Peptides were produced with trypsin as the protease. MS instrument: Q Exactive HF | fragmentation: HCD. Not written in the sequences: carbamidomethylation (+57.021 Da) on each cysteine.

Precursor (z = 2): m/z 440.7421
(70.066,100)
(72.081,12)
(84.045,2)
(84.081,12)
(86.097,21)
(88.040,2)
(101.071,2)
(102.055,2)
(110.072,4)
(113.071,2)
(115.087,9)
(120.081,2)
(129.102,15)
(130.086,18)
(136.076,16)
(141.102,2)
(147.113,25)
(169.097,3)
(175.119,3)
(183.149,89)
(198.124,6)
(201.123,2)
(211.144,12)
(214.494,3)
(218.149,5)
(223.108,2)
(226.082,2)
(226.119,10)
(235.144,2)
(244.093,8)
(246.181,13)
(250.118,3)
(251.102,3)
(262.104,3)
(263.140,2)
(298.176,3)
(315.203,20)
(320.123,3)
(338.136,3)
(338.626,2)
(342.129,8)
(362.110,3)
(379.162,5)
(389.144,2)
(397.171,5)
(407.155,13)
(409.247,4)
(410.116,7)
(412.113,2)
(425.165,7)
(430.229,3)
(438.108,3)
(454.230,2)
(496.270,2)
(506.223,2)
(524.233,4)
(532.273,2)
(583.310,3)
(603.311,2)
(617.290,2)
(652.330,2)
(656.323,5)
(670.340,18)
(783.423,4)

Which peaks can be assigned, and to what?
immonium P 70.066; immonium V 72.081; immonium K-NH3 84.081; immonium L/I 86.097; y1-H2O 129.102; y1-NH3 130.086; immonium Y 136.076; y1 147.113; a2 183.149; IS internal 201.123; b2 211.144; SY-CO internal 223.108; YV-CO internal 235.144; SSS-H2O internal 244.093; y2 246.181; SY internal 251.102; SSS internal 262.104; YV internal 263.140; b3 298.176; SSY-H2O internal 320.123; SSY internal 338.136; y3 409.247; SSSY internal 425.165; b5-H2O 454.230; y5 583.310; b6-H2O 617.290; y6-H2O 652.330; y6 670.340; y7 783.423

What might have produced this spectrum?
PISSSYVK (prob. 99%)